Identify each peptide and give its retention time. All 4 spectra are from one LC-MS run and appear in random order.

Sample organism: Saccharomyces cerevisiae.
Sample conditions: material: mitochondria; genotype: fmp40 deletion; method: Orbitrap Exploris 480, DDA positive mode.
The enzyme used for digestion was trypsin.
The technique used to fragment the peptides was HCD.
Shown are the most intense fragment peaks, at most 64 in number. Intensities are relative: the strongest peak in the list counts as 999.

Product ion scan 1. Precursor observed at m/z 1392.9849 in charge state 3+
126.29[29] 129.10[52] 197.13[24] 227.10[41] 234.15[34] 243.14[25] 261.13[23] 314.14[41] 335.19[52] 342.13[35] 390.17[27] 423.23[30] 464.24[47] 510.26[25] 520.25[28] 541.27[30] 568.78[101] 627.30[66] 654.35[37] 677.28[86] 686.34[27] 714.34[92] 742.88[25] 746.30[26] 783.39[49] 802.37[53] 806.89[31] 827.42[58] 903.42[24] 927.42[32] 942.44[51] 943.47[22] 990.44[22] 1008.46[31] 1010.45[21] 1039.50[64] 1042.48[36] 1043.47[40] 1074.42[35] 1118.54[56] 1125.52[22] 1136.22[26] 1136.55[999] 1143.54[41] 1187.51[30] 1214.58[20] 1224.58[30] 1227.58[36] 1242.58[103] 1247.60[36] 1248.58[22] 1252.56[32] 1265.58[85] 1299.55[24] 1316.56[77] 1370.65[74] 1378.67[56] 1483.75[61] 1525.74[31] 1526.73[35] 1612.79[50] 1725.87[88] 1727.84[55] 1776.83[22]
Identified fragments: 234.15 [y2] | 335.19 [y3] | 464.24 [y4] | 627.30 [y5] | 714.34 [y6] | 827.42 [y7] | 942.44 [y8] | 1039.50 [y9] | 520.25 [y9^2] | 1136.55 [y10] | 568.78 [y10^2] | 1265.58 [y11] | 1378.67 [y12] | 1525.74 [y13] | 541.27 [b5] | 654.35 [b6] | 783.39 [b7] | 1042.48 [b10] | 1143.54 [b11] | 1242.58 [b12] | 1370.65 [b13] | 1483.75 [b14] | 1612.79 [b15] | 806.89 [b15^2] | 1725.87 [b16] | 129.10 [y1-H2O] | 1118.54 [y10-H2O] | 1247.60 [y11-H2O] | 1248.58 [y11-NH3] | 1125.52 [b11-H2O] | 1224.58 [b12-H2O] | 227.10 [internal PE] | 243.14 [internal IE] | 261.13 [internal M(+15.99)L] | 314.14 [internal PES] | 342.13 [internal PED] | 390.17 [internal M(+15.99)LE] | 423.23 [internal PPDL] | 510.26 [internal PPDLS] | 677.28 [internal PESSFE] | 1043.47 [b10 M+1] | 1526.73 [y13 M+1]
Likeliest peptide: KAPEDIEGSDTVQIELPESSFESYM(+15.99)LEPPDLSYETSK (high)
Retention time: 72.9 min

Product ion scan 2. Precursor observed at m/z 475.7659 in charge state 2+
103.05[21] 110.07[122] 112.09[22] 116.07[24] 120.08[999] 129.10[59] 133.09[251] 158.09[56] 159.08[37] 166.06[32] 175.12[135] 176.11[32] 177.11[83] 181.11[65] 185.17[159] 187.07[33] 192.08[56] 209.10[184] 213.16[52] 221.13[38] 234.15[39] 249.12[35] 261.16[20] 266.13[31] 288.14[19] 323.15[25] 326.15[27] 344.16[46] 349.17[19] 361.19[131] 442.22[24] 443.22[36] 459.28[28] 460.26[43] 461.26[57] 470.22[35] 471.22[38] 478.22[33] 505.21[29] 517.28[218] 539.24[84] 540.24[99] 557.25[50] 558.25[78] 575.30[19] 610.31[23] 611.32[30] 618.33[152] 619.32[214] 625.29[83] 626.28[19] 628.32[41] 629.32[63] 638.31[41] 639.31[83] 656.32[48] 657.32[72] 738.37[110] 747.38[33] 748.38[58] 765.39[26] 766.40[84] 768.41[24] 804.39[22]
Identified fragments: 234.15 [y2] | 349.17 [y3] | 478.22 [y4] | 625.29 [y5] | 738.37 [y6] | 213.16 [b2] | 129.10 [y1-H2O] | 185.17 [a2] | 120.08 [immonium F]
Likeliest peptide: LVIFEDSK (high)
Retention time: 41.6 min

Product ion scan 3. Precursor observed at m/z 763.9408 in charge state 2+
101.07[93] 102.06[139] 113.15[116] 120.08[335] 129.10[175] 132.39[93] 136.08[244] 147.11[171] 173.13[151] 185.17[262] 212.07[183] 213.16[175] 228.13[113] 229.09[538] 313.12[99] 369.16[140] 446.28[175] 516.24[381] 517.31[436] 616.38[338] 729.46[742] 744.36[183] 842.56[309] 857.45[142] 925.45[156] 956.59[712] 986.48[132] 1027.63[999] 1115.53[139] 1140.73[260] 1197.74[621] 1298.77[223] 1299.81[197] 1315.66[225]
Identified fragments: 446.28 [y4] | 517.31 [y5] | 616.38 [y6] | 729.46 [y7] | 842.56 [y8] | 956.59 [y9] | 1027.63 [y10] | 1140.73 [y11] | 1197.74 [y12] | 1298.77 [y13] | 229.09 [b2] | 212.07 [b2-NH3] | 313.12 [b3-NH3] | 369.16 [b4-H2O] | 228.13 [internal NI]
Likeliest peptide: NNTGLANILVATLGR (high)
Likely also present: VISLEEILDPEDR/2 at m/z 764.40, with 516.24 [y4] | 744.36 [y6] | 857.45 [y7] | 986.48 [y8] | 1115.53 [y9] | 1315.66 [y11]
Retention time: 84.8 min

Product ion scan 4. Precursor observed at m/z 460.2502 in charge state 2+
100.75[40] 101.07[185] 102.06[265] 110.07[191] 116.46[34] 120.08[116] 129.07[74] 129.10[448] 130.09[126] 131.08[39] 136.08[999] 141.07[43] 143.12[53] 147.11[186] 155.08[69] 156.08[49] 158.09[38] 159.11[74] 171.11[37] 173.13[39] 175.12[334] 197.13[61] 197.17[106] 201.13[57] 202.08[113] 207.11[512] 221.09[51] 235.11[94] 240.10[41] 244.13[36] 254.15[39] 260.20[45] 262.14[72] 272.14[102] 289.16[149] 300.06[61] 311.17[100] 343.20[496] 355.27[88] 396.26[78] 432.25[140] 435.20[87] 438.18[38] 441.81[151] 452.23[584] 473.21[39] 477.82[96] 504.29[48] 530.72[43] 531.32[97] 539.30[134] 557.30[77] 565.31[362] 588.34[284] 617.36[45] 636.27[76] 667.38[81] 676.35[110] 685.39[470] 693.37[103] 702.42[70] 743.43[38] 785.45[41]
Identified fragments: 147.11 [y1] | 262.14 [y2] | 432.25 [y4] | 531.32 [y5] | 588.34 [y6] | 685.39 [y7] | 343.20 [y7^2] | 235.11 [b2] | 129.10 [y1-H2O] | 130.09 [y1-NH3] | 244.13 [y2-H2O] | 667.38 [y7-H2O] | 207.11 [a2] | 143.12 [internal GI-CO] | 155.08 [internal PG] | 171.11 [internal GI] | 254.15 [internal PGV] | 311.17 [internal PGVG] | 136.08 [immonium Y]
Likeliest peptide: YAPGVGIDK (high)
Likely also present: KILSNEQIYNR/3 at m/z 459.92, with 175.12 [y1] | 289.16 [y2] | 355.27 [b3] | 452.23 [y3] | 565.31 [y4] | 693.37 [y5]
Retention time: 18.8 min